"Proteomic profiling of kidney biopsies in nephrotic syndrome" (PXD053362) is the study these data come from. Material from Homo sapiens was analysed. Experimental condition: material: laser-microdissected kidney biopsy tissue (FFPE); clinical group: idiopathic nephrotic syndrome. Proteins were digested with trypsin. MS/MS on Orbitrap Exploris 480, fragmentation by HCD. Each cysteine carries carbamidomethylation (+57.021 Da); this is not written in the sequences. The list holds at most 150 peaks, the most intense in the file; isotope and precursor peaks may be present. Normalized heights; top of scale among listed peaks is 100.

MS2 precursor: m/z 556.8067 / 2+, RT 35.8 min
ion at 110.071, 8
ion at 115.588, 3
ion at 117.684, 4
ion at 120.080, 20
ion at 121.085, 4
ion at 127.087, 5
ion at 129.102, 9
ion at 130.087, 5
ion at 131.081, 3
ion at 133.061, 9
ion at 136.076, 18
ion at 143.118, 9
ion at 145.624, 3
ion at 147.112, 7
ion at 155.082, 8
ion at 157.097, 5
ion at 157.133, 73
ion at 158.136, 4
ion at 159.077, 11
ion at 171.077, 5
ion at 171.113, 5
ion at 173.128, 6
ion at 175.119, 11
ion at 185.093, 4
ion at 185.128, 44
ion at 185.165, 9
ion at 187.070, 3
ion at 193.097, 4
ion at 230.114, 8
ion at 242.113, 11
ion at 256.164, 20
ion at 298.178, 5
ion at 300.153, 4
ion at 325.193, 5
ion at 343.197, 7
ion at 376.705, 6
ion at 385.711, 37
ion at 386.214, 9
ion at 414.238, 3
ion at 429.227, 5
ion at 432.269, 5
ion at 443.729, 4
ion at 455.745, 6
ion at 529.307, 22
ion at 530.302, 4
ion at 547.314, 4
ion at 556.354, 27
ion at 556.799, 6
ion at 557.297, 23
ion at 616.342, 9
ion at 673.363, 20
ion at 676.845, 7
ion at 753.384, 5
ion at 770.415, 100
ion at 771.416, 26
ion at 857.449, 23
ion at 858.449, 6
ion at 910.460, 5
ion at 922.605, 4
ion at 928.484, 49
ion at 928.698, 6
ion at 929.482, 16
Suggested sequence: AIASPGSPSLGR (very high, 99%)
Modified residues: none
Molecular formula: C47H81N15O16
Theoretical neutral mass: 1111.5986 Da
Matched intensity: 71%
Protein match: Tensin-1 (TNS1, Q9HBL0)
Residues: 1395-1406
Species: Homo sapiens
Peak assignments:
- internal-PG-CO, 127.087
- internal-AS-CO, 131.081
- internal-LG-CO, 143.118
- internal-PG, 155.082
- internal-SP-CO, 157.097
- a2, 157.133
- a2 iso1, 158.136
- internal-AS, 159.077
- internal-LG, 171.113
- y1, 175.119
- internal-SP, 185.093
- b2, 185.128
- internal-SPG, 242.113
- b3, 256.164
- internal-PSL, 298.178
- b4, 343.197
- y8-H2O++, 376.705
- y8++, 385.711
- y8++ iso1, 386.214
- y9++, 429.227
- y10-H2O++, 455.745
- y5, 529.307
- y6, 616.342
- y7, 673.363
- y8-NH3, 753.384
- y8, 770.415
- y8 iso1, 771.416
- y9, 857.449
- y9 iso1, 858.449
- y10, 928.484
- y10 iso1, 929.482